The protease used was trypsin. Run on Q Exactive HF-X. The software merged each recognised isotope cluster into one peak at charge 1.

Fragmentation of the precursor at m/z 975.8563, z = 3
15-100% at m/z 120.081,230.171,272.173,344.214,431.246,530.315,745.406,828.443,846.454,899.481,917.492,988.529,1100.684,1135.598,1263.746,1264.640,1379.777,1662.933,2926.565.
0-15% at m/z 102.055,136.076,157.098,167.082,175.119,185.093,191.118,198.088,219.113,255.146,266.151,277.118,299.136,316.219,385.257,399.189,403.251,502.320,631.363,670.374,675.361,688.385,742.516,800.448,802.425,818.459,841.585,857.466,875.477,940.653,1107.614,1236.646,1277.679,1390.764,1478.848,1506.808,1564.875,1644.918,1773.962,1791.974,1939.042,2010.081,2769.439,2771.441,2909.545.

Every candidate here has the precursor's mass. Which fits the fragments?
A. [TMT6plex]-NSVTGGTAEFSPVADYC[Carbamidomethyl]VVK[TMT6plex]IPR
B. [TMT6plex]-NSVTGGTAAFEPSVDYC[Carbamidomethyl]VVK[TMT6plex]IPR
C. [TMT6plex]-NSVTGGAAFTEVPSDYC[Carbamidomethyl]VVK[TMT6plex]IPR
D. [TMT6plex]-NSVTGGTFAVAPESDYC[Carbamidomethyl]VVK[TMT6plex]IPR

Option B. Number of matched b and y ions: 16 for A, 20 for B, 16 for C and 15 for D.

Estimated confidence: very high, 99%
Fragment assignments: 175.119 y1, 272.173 y2, 385.257 y3, 742.516 y4, 841.585 y5, 940.653 y6, 1100.684 y7, 1263.746 y8, 1564.875 y11, 344.214 b1, 431.246 b2, 530.315 b3, 631.363 b4, 688.385 b5, 745.406 b6, 846.454 b7, 917.492 b8, 988.529 b9, 1135.598 b10, 1264.640 b11, 255.146 y2-NH3, 670.374 b5-H2O, 828.443 b7-H2O, 899.481 b8-H2O, 316.219 a1, 403.251 a2, 502.320 a3, 818.459 a7, 1236.646 a11, 157.098 PS-CO internal, 167.082 PS-H2O internal, 185.093 PS internal, 191.118 AF-CO internal, 219.113 AF internal, 277.118 FE internal, 399.189 PSVD internal, 102.055 imm E, 120.081 imm F, 136.076 imm Y, 230.171 whole tag